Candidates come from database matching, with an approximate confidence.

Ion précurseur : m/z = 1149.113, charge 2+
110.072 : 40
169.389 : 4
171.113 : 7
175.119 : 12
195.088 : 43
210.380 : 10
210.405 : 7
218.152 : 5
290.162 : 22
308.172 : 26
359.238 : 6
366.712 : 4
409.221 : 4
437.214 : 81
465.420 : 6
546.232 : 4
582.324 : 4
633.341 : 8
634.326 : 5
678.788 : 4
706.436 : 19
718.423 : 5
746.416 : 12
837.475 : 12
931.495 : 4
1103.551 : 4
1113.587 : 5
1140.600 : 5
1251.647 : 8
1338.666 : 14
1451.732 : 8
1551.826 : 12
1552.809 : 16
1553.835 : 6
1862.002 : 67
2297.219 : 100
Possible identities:
* HGIEPVITLSHFEMPLHLAR (99%)
PTMs: none
Calculated monoisotopic mass: 2296.2150 Da
Bond coverage: 10 of 19
From protein: Aryl-phospho-beta-D-glucosidase BglA (bglA, P42973)
Precursor neutral mass: 2296.211 Da
Peaks accounted for: 175.119 y1, 359.238 y3, 706.436 y6, 837.475 y7, 1113.587 y9, 1551.826 y13, 195.088 b2, 308.172 b3, 437.214 b4, 633.341 b6, 746.416 b7, 290.162 b3-H2O, 409.221 a4, 718.423 a7, 1140.600 precursor-NH3++, 2297.219 precursor, 171.113 int. GI, 110.072 H immonium

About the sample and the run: Species sampled: Bacillus subtilis subsp. subtilis str. 168. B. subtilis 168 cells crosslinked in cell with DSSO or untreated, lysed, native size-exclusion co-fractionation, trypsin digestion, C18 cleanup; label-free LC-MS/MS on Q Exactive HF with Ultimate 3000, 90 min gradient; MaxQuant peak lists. Experimental condition: strain: 168. The enzyme used for digestion was trypsin.